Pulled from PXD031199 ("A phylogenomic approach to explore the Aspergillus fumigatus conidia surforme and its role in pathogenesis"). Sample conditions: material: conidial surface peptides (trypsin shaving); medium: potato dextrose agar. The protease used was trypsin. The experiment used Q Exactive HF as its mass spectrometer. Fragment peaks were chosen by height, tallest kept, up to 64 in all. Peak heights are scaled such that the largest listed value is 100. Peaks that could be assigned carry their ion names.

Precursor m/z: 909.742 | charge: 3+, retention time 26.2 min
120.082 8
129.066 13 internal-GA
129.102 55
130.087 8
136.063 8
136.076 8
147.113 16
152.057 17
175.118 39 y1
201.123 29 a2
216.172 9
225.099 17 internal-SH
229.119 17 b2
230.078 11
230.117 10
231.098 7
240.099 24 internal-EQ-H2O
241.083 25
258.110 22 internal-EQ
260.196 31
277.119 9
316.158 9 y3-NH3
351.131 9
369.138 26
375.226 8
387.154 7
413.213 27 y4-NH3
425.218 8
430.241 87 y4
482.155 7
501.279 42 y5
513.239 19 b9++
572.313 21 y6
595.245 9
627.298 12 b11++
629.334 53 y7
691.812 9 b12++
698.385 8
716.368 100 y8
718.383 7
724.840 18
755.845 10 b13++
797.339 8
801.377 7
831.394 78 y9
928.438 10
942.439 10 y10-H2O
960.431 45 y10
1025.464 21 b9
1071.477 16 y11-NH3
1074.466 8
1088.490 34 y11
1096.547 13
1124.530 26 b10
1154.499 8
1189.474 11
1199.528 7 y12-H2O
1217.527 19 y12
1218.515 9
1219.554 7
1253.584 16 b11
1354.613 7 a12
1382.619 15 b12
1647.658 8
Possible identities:
  VESHEDRTAVEEQEQEDSGAAPSAR | 0.99
Molecular formula: C108H171N35O48; Theoretical neutral mass: 2726.2016 Da; Intensity explained: 67%; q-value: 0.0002